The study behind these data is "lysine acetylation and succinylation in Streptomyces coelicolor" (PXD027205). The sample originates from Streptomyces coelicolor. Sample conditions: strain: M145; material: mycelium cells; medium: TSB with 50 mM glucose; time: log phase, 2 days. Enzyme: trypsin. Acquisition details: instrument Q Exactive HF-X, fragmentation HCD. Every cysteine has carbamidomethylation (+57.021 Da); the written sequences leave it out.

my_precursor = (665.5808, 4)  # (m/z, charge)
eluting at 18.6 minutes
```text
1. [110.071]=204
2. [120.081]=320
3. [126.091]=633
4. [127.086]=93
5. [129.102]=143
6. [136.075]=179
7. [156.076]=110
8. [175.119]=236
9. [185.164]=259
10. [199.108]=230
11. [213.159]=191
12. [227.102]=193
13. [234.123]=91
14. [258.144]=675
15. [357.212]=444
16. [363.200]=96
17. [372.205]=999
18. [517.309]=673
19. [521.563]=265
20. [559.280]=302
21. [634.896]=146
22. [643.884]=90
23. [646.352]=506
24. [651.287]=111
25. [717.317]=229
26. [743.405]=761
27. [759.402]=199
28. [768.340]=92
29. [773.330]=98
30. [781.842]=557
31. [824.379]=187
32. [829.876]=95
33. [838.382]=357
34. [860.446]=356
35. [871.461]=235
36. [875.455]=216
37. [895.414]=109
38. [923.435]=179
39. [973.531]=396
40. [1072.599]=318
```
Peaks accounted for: y1 +R = 175.119, y5 = 517.309, y6 +E = 646.352, y7 +P = 743.405, y7++ = 372.205, y9 +GA = 871.461, b12++ = 717.317, b13++ +E = 781.842, b13+++ = 521.563, b14++ +L = 838.382, b16++ +IG = 923.435, y7-H2O++ = 363.200, b11-NH3++ = 651.287, b13-NH3++ = 773.330, b14-NH3++ = 829.876, a2 = 234.123, int. PE-CO = 199.108, int. PE = 227.102, H immonium = 110.071, F immonium = 120.081
Top candidate: NFHTHK[+27.9949]GSFPHDELIGAPEGSVVR
Reliability: outside chance
Lower-ranked matches: nothing close